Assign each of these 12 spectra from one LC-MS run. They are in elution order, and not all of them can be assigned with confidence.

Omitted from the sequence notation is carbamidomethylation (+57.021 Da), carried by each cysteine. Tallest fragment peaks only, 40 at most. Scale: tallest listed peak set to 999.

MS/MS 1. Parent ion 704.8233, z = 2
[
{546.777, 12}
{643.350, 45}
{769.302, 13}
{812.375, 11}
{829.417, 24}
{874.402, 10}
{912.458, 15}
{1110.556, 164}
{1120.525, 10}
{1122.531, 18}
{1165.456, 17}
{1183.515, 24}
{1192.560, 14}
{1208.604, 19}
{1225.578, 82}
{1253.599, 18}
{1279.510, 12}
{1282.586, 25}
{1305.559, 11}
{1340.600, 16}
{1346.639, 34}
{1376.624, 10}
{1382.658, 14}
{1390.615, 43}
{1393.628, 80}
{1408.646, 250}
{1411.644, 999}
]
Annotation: 874.402 b8, 1192.560 y10, 1408.646 precursor
Peptide call: ESATQDNKDICK
Conf.: toss-up
Also possible: nothing close

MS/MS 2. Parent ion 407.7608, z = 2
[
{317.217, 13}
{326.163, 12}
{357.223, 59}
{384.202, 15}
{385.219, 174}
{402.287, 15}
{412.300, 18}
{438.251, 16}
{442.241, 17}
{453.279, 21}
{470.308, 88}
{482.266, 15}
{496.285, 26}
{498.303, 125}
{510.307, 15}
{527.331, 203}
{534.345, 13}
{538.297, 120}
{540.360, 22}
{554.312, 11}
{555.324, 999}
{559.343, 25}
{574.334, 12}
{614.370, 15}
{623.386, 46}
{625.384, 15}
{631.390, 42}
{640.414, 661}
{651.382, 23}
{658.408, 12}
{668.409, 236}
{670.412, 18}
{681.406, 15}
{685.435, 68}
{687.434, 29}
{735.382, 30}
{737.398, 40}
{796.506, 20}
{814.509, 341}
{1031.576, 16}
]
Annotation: 317.217 y3, 357.223 a3, 385.219 b3, 470.308 a4, 498.303 b4, 527.331 a5, 538.297 b5-NH3, 555.324 b5, 559.343 y5, 640.414 a6, 651.382 b6-NH3, 658.408 y6, 668.409 b6, 814.509 precursor
Peptide call: RVELGIK
Conf.: near certain
Also possible: nothing close
Mods: none
Bonds covered: 6 of 6
Taxon: Mus musculus

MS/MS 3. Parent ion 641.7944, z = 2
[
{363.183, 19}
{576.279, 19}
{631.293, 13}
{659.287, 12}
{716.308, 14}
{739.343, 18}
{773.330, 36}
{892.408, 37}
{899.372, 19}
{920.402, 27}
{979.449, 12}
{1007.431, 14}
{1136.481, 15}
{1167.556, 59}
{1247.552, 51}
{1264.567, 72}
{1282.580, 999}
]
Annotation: 363.183 y3, 631.293 a5, 659.287 b5, 716.308 b6, 773.330 b7, 892.408 a8, 920.402 b8, 1007.431 b9, 1136.481 b10, 1167.556 y10, 1282.580 precursor
Peptide call: DRNSWGGFSEK
Conf.: very likely
Also possible: nothing close
Mods: none
Bonds covered: 7 of 10
Taxon: Mus musculus

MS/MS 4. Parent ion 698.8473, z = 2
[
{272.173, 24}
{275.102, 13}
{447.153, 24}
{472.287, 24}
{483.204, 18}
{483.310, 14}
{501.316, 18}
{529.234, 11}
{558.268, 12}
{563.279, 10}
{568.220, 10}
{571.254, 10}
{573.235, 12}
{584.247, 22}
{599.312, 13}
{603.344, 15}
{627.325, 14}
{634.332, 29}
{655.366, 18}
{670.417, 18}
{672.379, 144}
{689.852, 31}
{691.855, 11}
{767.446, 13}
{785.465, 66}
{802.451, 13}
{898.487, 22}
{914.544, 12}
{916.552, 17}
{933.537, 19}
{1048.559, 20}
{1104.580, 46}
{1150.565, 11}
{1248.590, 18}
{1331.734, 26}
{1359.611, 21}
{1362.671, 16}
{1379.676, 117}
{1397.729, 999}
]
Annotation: 272.173 y2, 275.102 b2-H2O, 447.153 b4-H2O, 483.310 y4-H2O, 501.316 y4, 634.332 y11++, 672.379 y6, 689.852 precursor-H2O++, 767.446 y7-H2O, 785.465 y7, 1104.580 y10
Peptide call: EYGDFLGNTKPR
Conf.: near certain
Also possible: nothing close
Mods: none
Bonds covered: 6 of 11
Taxon: Mus musculus

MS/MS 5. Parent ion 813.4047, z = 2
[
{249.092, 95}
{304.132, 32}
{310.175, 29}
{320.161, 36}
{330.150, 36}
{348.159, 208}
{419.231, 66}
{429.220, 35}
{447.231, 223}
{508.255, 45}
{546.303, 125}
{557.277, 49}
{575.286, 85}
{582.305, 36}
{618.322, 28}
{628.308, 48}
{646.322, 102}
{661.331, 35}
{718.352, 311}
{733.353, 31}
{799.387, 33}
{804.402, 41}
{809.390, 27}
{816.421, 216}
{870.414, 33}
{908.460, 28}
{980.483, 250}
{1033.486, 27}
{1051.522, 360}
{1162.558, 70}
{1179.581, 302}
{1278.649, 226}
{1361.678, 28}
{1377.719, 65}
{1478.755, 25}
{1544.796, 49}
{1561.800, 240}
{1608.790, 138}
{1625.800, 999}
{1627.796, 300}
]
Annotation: 249.092 b2, 310.175 y2, 320.161 a3, 330.150 b3-H2O, 348.159 b3, 419.231 a4, 429.220 b4-H2O, 447.231 b4, 546.303 y4, 557.277 b5-H2O, 575.286 b5, 628.308 b6-H2O, 646.322 b6, 661.331 y5, 718.352 y6, 804.402 precursor-H2O++, 809.390 b7, 908.460 b8, 980.483 y8, 1051.522 y9, 1162.558 b11-NH3, 1179.581 b11, 1278.649 y11, 1377.719 y12, 1478.755 y13, 1625.800 precursor
Peptide call: M[Oxidation]TVVQAYVGDVHYK
Conf.: near certain
Also possible: nothing close
Mods: oxidation on M1
Bonds covered: 12 of 13
Taxon: Mus musculus

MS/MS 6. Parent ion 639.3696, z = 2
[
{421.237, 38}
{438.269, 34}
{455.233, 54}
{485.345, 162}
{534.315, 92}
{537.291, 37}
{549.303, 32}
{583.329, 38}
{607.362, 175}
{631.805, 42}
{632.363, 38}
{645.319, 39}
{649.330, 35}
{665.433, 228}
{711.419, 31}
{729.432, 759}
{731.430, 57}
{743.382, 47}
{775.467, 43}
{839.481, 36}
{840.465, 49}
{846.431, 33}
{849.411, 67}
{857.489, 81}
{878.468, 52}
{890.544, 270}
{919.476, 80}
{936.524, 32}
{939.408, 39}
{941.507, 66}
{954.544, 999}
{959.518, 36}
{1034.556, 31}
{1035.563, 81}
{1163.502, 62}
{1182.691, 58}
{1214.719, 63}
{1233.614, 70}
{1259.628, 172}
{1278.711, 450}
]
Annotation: 438.269 int VLPQ, 455.233 int PM[Oxidation]PI, 485.345 y4, 534.315 y9++, 549.303 b5, 583.329 int PM[Oxidation]PIK, 665.433 y6-CH4SO, 729.432 y6, 840.465 y7-NH3, 857.489 y7, 890.544 y8-CH4SO, 954.544 y8
Peptide call: [Gln->pyro-Glu]-QVLPQPM[Oxidation]PIKK
Conf.: near certain
Also possible: nothing close
Mods: cyclisation to pyroglutamate on the N-terminus and oxidation on M7
Bonds covered: 5 of 10
Taxon: Mus musculus

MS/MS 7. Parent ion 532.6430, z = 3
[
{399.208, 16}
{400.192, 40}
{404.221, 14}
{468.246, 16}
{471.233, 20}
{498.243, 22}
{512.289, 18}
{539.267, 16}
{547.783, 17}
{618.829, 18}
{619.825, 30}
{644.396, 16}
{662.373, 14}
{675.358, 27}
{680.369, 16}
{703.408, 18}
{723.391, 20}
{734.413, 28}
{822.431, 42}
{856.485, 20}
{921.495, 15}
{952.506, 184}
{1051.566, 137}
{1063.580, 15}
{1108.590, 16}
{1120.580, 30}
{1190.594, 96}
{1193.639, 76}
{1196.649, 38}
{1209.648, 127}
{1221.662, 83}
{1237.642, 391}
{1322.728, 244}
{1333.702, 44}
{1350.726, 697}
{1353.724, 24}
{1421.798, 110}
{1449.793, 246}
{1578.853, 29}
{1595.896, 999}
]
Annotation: 400.192 b3, 468.246 b8-NH3++, 471.233 b4, 723.391 b6-NH3, 856.485 y7, 952.506 b8, 1051.566 b9, 1209.648 a10, 1237.642 b10, 1322.728 a11, 1333.702 b11-NH3, 1350.726 b11, 1421.798 y12-H2O, 1449.793 b12, 1595.896 precursor
Peptide call: RQDALRPDVWLVK
Conf.: near certain
Also possible: nothing close
Mods: none
Bonds covered: 8 of 12

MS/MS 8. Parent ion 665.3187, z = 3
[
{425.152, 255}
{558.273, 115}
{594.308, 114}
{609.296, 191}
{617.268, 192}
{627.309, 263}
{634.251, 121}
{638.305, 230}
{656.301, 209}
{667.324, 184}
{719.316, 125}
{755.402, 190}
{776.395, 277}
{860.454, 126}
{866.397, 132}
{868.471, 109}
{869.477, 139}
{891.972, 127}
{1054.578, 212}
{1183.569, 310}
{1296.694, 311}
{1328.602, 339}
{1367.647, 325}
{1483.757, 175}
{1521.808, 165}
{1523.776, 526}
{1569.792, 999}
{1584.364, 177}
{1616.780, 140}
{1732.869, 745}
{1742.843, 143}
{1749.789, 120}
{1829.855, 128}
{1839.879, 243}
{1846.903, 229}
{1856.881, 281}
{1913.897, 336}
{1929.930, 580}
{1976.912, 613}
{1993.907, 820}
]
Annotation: 425.152 b3, 609.296 y5-H2O, 627.309 y5, 634.251 b6-CH4SO, 755.402 y6, 776.395 y13-H2O++, 1054.578 y8, 1296.694 y10, 1367.647 b11, 1569.792 y13, 1732.869 y14, 1829.855 y15-NH3, 1846.903 y15
Peptide call: M[Oxidation]NYSDAIEWLKEHDVK
Conf.: very likely
Also possible: nothing close
Mods: oxidation on M1
Bonds covered: 7 of 15
Taxon: Mus musculus

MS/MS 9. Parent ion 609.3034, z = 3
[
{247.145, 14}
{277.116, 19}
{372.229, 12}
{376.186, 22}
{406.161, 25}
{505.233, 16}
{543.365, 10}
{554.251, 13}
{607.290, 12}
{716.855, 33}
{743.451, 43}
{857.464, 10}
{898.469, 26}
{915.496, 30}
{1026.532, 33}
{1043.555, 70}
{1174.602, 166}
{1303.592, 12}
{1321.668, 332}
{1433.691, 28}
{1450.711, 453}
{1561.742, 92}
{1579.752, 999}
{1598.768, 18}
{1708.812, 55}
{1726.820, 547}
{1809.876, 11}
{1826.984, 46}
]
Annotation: 247.145 b2, 277.116 int FE, 372.229 y6++, 376.186 b3, 406.161 int FEE, 505.233 b4, 716.855 y12-H2O++, 743.451 y6, 898.469 y8-NH3, 915.496 y8, 1026.532 y9-NH3, 1043.555 y9, 1174.602 y10, 1321.668 y11, 1433.691 y12-NH3, 1450.711 y12, 1561.742 y13-H2O, 1579.752 y13, 1708.812 y14-H2O, 1726.820 y14
Peptide call: VFEEFMQGDAEVLRR
Conf.: near certain
Also possible: nothing close
Mods: none
Bonds covered: 8 of 14
Taxon: Mus musculus

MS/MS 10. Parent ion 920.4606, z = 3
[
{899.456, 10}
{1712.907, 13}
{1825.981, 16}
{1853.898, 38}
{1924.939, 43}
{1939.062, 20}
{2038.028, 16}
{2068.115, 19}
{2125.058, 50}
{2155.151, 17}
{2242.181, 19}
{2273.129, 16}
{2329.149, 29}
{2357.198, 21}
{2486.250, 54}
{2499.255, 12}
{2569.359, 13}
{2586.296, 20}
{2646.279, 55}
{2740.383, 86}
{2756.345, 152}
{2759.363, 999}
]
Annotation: 1712.907 y15, 1825.981 y16, 1939.062 y17, 2068.115 y18, 2155.151 y19, 2242.181 y20, 2357.198 y21, 2486.250 y22, 2646.279 y23, 2759.363 precursor
Peptide call: ICEDSSELLDSDALNRPLNIM[Oxidation]IPK
Conf.: very likely
Also possible: nothing close
Mods: oxidation on M21
Bonds covered: 9 of 23
Taxon: Mus musculus
Probably co-isolated: GNSGLGFSIAGGTDNPHIGDDPGIFITK [z=3] - 1853.898 y18, 1924.939 y19, 2038.028 y20, 2125.058 y21, 2329.149 y23, 2499.255 y25, 2586.296 y26

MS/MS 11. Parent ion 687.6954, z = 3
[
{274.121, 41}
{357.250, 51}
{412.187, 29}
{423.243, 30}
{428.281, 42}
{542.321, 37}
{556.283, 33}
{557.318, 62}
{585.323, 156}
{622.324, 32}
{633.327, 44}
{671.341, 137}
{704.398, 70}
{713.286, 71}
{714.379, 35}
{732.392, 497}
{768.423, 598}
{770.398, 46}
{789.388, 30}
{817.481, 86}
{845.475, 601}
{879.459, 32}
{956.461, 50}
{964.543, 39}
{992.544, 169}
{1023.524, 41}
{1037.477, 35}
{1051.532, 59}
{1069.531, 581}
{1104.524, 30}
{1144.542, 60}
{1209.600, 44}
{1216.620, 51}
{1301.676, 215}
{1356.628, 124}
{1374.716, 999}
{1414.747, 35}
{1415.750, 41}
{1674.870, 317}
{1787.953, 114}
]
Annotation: 274.121 b2, 1301.676 y11, 1414.747 y12, 1415.750 y12 M+1, 1674.870 y14, 1787.953 y15
Peptide call: LCLPYIPQLTDEDRLSK
Conf.: very likely
Also possible: nothing close
Mods: only the fixed ones
Bonds covered: 4 of 16
Taxon: Mus musculus

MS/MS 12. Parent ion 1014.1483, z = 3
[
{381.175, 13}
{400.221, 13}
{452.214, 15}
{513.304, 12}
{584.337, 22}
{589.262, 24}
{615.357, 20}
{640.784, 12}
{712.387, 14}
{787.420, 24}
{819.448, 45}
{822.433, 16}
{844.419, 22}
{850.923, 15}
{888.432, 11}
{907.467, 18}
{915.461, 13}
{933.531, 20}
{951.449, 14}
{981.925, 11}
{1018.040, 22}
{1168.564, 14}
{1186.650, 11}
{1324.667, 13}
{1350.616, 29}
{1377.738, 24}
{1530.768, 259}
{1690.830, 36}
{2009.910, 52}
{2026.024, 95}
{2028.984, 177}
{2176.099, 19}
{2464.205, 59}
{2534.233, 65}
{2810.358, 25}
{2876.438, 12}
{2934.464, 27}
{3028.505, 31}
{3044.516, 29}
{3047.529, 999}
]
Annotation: 615.357 y6, 819.448 y8, 888.432 b9, 1350.616 b13, 1690.830 y16
Peptide call: IIM[Oxidation]IGDGATDM[Oxidation]EACPPADAFIGFGGNVIR
Conf.: toss-up
Also possible: nothing close

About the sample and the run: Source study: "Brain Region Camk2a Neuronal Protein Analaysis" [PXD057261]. Origin (species): Mus musculus. Recorded for this sample: extract: BONCAT-labelled protein enrichment (DBCO beads). Proteolysis was carried out with trypsin. Instrument = timsTOF Pro.